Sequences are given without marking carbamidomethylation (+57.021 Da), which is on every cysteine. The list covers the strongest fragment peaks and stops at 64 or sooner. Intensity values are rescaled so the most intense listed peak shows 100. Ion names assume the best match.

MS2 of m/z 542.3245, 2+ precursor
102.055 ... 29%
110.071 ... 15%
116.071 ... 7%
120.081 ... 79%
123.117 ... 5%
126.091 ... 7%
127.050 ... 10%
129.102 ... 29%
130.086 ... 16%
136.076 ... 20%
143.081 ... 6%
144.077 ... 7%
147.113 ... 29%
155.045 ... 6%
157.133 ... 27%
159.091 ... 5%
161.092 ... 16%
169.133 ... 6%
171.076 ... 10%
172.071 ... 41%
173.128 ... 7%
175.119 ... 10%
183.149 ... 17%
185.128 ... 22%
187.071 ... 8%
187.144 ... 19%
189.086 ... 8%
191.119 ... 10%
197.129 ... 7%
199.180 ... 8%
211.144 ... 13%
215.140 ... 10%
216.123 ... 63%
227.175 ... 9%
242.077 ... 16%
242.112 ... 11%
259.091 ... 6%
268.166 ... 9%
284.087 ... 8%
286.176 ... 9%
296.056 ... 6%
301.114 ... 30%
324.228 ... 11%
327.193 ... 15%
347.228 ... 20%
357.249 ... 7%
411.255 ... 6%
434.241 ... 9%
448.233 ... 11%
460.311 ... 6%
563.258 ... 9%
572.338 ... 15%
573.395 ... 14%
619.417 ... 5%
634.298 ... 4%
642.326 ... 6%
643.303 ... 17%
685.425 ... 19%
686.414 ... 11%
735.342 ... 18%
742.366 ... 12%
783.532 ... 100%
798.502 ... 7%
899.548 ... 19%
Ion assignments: imm(E) (102.055), y1-H2O (129.102), y1-NH3 (130.086), a2 (144.077), y1 (147.113), b2-NH3 (155.045), b2 (172.071), b3-NH3 (284.087), b3 (301.114), int(PIL) (324.228), y3 (347.228), y4 (460.311), y5 (573.395), y7 (783.532)
Call: NGEPILISLK (confidence 99%)
Elemental formula: C49H86N12O15
Theoretical neutral mass: 1082.6336 Da
Error: +0.8 ppm
Explained intensity: 34%
Bond coverage: 6 of 9
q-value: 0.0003
Measured neutral mass: 1082.634 Da
Residues whose order the peaks leave open: N1-G2, P4-I5, S8-L9

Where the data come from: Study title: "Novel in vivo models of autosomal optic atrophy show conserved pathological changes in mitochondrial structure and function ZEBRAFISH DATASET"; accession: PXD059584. The analysed material came from Danio rerio. Experimental condition: material: larval heads. Proteins were digested with trypsin. The instrument was Q Exactive. The peak lists were processed by MaxQuant, which moves fragments of known charge to their 1+ m/z.